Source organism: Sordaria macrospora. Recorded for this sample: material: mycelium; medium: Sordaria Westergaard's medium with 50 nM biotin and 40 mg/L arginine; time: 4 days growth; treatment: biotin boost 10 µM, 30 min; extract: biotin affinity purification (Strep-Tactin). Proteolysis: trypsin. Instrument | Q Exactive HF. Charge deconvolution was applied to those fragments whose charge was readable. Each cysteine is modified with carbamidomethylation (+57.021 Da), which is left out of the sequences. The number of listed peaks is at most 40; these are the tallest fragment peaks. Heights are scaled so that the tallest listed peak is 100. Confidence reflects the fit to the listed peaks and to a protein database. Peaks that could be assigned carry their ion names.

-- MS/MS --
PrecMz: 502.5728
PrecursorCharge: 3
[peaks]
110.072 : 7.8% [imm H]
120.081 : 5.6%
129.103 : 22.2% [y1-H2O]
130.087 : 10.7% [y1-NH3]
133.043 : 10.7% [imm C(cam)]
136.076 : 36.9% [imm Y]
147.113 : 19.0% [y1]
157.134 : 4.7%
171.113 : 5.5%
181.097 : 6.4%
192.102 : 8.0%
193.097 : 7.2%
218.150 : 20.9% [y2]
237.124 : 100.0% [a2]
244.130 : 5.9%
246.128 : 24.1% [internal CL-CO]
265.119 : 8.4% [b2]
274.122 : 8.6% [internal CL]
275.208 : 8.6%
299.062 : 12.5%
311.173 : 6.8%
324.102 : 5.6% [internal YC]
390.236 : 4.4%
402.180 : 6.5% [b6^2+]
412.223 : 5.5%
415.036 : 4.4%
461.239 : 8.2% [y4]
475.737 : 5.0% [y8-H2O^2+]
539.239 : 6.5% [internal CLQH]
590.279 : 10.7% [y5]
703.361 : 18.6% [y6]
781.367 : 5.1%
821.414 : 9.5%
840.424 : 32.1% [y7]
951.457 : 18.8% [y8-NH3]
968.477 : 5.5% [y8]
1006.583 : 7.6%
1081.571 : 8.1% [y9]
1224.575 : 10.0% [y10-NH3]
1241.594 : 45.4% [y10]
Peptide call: TYCLQHLENEAK - confident, 99%
Mods: only the fixed ones | Error: -1.0 ppm | Protein match: Phosphomannomutase (SMACR_00611, A0A8S8ZKK7) | Protein positions: 203-214 | Taxon: Sordaria macrospora | Neutral mass: 1504.697 Da | Residues whose order the peaks leave open: T1-Y2, N9-E10